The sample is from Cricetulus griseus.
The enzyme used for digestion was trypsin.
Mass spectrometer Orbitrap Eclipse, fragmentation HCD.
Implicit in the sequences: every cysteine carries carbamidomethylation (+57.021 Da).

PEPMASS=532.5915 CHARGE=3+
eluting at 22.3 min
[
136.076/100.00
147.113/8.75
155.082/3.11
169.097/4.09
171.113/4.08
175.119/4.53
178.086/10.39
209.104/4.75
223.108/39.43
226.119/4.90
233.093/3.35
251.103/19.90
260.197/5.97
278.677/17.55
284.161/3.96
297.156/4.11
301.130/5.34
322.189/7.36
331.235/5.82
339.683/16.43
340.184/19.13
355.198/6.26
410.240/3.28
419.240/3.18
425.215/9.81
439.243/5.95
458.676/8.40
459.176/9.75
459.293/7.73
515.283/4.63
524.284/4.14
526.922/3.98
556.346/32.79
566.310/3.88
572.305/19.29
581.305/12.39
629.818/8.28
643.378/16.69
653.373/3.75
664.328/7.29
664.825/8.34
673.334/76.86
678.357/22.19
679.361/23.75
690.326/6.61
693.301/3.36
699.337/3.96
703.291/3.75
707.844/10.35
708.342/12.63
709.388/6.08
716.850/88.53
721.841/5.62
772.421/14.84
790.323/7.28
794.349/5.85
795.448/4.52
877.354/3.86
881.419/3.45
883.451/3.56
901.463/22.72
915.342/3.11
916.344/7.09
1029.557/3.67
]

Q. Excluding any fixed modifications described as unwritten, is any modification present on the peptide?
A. No, there is none to report.

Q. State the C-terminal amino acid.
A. Lysine [K].

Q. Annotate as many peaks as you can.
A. y_1 147.113, y_2 260.197, y_3 331.235, y_5 459.293, y_6 556.346, y_6(2+) 278.677, y_7 643.378, y_7(2+) 322.189, y_8 772.421, y_9 901.463, y_10 1029.557, y_10(2+) 515.283, y_11(2+) 572.305, y_12(2+) 629.818, y_13(2+) 673.334, y_14(2+) 716.850, b_2 251.103, y_9-H2O 883.451, y_13-H2O(2+) 664.328, y_13-NH3(2+) 664.825, y_14-H2O(2+) 707.844, y_14-NH3(2+) 708.342, b_2-H2O 233.093, a_2 223.108, int. PG 155.082, int. PGA 226.119, int. PGAA 297.156, int. PGAAL 410.240, Imm-Y 136.076

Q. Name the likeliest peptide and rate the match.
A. {"YSSDNKEESPGAALK": "99%"}
Another precursor seems to contribute: YHGHSMSDPGVSYR (3+, m/z 531.57): y_1 175.119, b_2 301.130, y_3 425.215, y_4 524.284, y_5 581.305, y_6 678.357, b_8 915.342